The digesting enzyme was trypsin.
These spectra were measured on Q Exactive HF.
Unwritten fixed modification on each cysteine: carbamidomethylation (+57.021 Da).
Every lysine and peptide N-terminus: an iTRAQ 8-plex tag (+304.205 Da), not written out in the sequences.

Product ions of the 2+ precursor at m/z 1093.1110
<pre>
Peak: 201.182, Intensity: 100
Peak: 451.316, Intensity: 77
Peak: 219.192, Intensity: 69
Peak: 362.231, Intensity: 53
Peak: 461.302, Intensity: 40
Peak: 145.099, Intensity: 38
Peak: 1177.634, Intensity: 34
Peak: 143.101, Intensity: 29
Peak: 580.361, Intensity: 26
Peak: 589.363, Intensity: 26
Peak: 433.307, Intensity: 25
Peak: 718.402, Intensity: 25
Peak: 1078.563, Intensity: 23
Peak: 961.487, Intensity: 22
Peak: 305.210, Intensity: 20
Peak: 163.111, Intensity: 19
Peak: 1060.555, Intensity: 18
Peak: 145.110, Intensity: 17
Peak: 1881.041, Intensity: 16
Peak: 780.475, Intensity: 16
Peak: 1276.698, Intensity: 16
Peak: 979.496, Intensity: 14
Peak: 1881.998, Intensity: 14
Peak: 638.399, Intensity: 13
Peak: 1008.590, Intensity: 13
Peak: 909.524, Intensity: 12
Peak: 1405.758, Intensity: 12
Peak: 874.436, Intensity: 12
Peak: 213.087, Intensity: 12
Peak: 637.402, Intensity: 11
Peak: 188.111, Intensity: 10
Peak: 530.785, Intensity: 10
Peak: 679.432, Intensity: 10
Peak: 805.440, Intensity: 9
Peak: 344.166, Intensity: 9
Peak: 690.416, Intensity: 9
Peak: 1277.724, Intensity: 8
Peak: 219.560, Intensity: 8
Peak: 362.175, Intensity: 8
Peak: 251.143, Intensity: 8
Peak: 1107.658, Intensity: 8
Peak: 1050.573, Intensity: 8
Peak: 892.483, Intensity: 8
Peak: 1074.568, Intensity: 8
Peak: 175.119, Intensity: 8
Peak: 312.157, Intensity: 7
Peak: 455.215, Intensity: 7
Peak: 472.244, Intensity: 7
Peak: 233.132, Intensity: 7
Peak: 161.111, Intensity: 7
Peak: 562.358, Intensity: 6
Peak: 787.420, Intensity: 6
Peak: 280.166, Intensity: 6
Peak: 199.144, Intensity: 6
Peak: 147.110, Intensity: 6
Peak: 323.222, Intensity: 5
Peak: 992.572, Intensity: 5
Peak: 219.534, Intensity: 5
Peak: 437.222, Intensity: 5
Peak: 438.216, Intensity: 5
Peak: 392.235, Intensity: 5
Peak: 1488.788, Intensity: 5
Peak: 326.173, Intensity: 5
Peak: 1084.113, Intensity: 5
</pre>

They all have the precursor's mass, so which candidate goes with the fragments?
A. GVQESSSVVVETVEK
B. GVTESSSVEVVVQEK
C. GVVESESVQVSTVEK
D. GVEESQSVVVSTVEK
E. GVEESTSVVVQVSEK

Option A: GVQESSSVVVETVEK. A count of matched b and y ions gives 18 for A, 5 for B, 7 for C, 8 for D and 5 for E.

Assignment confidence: very strong, 99%
Annotation: int(VV) at 199.144; tag ion at 305.210; b1 at 362.231; a2 at 433.307; y1 at 451.316; b2 at 461.302; y2-H2O at 562.358; y2 at 580.361; b3 at 589.363; y3 at 679.432; b4 at 718.402; y4 at 780.475; b5-H2O at 787.420; b5 at 805.440; b6 at 892.483; y5 at 909.524; b7-H2O at 961.487; b7 at 979.496; y6 at 1008.590; a8 at 1050.573; b8-H2O at 1060.555; b8 at 1078.563; parent-H2O++ at 1084.113; y7 at 1107.658; b9 at 1177.634; b10 at 1276.698; b11 at 1405.758; b12-H2O at 1488.788